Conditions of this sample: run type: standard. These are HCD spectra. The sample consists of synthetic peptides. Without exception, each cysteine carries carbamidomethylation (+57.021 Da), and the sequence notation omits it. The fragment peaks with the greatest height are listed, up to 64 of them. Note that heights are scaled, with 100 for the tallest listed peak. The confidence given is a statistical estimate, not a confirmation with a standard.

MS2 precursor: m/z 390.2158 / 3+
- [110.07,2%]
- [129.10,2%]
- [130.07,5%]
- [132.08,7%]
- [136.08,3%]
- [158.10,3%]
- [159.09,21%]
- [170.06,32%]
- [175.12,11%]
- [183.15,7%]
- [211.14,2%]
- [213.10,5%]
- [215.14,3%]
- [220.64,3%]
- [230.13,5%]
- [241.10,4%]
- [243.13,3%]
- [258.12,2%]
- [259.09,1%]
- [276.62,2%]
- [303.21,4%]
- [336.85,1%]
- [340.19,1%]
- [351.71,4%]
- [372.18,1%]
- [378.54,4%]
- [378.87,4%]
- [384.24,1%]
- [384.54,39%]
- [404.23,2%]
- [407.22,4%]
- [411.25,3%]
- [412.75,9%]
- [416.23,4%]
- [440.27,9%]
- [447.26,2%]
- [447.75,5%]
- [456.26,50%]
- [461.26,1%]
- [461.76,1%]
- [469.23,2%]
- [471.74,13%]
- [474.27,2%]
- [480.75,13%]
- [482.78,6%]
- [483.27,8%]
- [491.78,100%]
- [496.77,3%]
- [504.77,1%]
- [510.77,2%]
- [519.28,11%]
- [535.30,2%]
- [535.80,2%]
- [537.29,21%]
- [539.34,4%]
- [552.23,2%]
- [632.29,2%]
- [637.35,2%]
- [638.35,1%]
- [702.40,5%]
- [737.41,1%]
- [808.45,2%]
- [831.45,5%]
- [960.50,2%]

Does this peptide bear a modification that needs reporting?
No, nothing to report.

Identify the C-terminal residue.
That is arginine (R).

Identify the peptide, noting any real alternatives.
WASGLSRHVR
Conf.: 0.99

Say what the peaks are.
{"imm(H)": 110.07, "imm(W)": 159.09, "y1+": 175.12, "a2+": 230.13, "b2+": 258.12, "y6++": 384.24, "prec-NH3+++": 384.54, "y7-NH3++": 404.23, "y3+": 411.25, "y7++": 412.75, "y8-H2O++": 447.26, "y8-NH3++": 447.75, "y8++": 456.26, "y9-H2O++": 482.78, "y9-NH3++": 483.27, "y9++": 491.78, "y5-NH3+": 637.35}

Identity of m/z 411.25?
The signal at m/z 411.25 is annotated y3+: the last 3 residues (HVR), charge 1+.

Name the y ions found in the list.
y1, y3, y6, y7, y8 and y9.

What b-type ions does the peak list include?
b2.

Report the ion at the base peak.
m/z: 491.78 | Ion: y9++ | Description: the last 9 residues (ASGLSRHVR), charge 2+